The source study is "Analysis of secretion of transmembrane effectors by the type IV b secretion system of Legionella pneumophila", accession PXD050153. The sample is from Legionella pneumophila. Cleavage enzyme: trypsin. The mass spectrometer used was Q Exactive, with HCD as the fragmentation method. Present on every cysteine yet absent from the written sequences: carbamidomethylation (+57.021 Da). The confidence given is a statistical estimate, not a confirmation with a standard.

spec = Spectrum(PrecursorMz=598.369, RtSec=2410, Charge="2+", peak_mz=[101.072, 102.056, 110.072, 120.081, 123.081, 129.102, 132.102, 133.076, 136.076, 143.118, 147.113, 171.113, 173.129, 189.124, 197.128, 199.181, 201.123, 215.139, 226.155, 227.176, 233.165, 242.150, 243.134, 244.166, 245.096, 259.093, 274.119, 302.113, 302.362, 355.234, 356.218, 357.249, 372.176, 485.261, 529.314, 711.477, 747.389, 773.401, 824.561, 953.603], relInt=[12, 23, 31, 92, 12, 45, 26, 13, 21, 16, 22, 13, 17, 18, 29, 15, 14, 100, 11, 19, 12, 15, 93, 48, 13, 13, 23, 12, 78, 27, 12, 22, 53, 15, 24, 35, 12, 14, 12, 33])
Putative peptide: IEEIILQIPK [firm]
Modifications: none
Chemical formula: C56H98N12O16
Calculated mass: 1194.7224 Da
Cleavages seen: 6 of 9
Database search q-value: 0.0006
Residues whose order the peaks leave open: I1-E2, I5-Q7
Ions assigned: Imm-Q 101.072, Imm-E 102.056, y1-H2O+ 129.102, y1+ 147.113, a2+ 215.139, y2-H2O+ 226.155, b2+ 243.134, y2+ 244.166, int(ILQ) 355.234, int(EII) 356.218, y3+ 357.249, b3+ 372.176, b4+ 485.261, y6+ 711.477, y7+ 824.561, y8+ 953.603